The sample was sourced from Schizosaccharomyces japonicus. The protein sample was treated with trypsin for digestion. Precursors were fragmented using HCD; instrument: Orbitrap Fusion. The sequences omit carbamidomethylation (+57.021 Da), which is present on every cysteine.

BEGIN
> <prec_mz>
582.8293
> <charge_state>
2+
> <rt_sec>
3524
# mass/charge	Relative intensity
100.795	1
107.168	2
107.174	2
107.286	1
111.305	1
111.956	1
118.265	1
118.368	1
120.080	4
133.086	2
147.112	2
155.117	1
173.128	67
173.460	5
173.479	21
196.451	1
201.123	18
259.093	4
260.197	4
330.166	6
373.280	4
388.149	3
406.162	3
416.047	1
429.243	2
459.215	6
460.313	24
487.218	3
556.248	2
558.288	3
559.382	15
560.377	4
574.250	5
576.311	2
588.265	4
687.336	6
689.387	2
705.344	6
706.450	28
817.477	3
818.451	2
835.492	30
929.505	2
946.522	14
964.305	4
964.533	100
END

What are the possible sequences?
SIEEFVSLLK, near certain, 99%

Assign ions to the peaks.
{"y1": 147.112, "y2": 260.197, "y3": 373.280, "y4": 460.313, "y5": 559.382, "y6": 706.450, "y7": 835.492, "y8": 964.533, "b2": 201.123, "b3": 330.166, "b6": 705.344, "y7-18": 817.477, "y8-18": 946.522, "b5-18": 588.265, "b6-18": 687.336, "a2": 173.128, "internal EE": 259.093, "internal EEF-18": 388.149, "internal EEF": 406.162, "imm(F)": 120.080}

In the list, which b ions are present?
b2, b3 and b6.

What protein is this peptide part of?
6-phosphogluconate dehydrogenase, decarboxylating (gnd1, B6K583), residues 60 to 69.

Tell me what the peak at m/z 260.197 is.
The ion at m/z 260.197 is y2, corresponding to the last 2 residues (LK), charge 1+.